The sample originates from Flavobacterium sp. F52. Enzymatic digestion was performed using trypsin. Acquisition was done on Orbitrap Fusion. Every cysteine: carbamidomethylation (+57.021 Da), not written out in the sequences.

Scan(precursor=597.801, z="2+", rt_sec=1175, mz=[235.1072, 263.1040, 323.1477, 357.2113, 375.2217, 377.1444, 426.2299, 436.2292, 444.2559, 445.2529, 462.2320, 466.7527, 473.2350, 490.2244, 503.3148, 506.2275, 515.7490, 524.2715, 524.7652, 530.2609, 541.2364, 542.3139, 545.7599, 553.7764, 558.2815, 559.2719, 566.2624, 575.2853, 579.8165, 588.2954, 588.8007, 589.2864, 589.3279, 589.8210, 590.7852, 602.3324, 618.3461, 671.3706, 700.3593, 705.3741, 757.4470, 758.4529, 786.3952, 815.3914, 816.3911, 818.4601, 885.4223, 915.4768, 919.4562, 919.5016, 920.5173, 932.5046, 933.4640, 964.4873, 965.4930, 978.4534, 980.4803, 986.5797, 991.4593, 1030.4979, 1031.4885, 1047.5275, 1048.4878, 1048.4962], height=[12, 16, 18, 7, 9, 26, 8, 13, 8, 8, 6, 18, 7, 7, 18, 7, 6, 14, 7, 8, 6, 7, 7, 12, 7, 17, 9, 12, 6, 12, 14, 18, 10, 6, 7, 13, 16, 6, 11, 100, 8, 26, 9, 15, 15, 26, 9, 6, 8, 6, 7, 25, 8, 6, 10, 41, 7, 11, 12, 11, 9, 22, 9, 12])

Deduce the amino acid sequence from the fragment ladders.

Since the precursor at m/z 597.801 has charge 2+, its neutral mass is 1193.587 Da.

For the y series, read from the C-terminus and start from water plus a proton (19.018):
y? 375.2217: +356.2039 = unidentified residues
y? 503.3148: +128.0931 = K
y? 618.3461: +115.0313 = D
y? 705.3741: +87.0280 = S
y? 818.4601: +113.0860 = L/I
y? 932.5046: +114.0445 = N
y? 1047.5275: +115.0229 = D
Mass difference, last y ion to MH+: 147.07 = F

From a start of one proton (1.007), the b ions read from the N-terminal end:
b2 263.1040: +262.0967 = a gap consistent with D + F, or M + M
b3 377.1444: +114.0404 = N
b4 490.2244: +113.0800 = L/I
b? 933.4640: +443.2396 = unidentified residues
b? 1048.4962: +115.0322 = D
Beyond the last b ion, up to the whole peptide (MH+, less water): 128.09 = K

Across the two ladders, b 933.4640 to the complement of y 375.2217: 113.08 = L/I

The spectrum is assigned to FDNLSDKLDK, calculated mass 1193.593 Da. Telling L from I takes more than these masses.

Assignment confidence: 99%
Fragment matches: 375.2217 is y3, 503.3148 is y4, 618.3461 is y5, 705.3741 is y6, 818.4601 is y7, 932.5046 is y8, 466.7527 is y8++, 1047.5275 is y9, 524.2715 is y9++, 263.1040 is b2, 377.1444 is b3, 490.2244 is b4, 933.4640 is b8, 1048.4962 is b9, 357.2113 is y3-H2O, 915.4768 is y8-NH3, 1030.4979 is b9-H2O, 515.7490 is b9-H2O++, 235.1072 is a2, 462.2320 is a4, 588.8007 is prec-H2O++, 589.2864 is prec-NH3++